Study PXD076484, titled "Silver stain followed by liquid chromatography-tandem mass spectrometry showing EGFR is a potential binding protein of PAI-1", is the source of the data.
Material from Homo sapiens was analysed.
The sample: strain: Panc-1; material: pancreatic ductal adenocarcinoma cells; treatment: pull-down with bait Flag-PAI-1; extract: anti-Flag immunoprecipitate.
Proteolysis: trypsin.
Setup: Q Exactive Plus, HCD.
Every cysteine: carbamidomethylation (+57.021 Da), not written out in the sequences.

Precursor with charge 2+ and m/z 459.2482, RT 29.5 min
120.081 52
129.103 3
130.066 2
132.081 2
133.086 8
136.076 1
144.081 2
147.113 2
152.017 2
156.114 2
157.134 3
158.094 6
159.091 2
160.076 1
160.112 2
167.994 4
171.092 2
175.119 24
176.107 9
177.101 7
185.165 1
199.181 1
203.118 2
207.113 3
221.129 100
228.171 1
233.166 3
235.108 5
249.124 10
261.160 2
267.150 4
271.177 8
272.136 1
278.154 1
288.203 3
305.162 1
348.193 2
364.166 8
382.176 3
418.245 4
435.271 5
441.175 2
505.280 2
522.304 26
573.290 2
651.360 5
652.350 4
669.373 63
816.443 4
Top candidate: TFFSFLR
Estimated probability: 99%
Mods: none; Molecular formula: C46H64N10O10; Backbone bonds with an ion: 6 of 6; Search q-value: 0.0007; Taxon: Homo sapiens; Order not shown by the fragments: none
Matched peaks:
175.119 → y1 +R
288.203 → y2 +L
435.271 → y3 +F
522.304 → y4 +S
669.373 → y5 +F
816.443 → y6 +F
249.124 → b2 +TF
158.094 → y1-17
271.177 → y2-17
418.245 → y3-17
505.280 → y4-17
651.360 → y5-18
652.350 → y5-17
221.129 → a2
207.113 → FS-28 internal
233.166 → FL-28 internal
235.108 → FS internal
261.160 → FL internal
348.193 → SFL internal
364.166 → FFS-18 internal
382.176 → FFS internal
120.081 → immonium F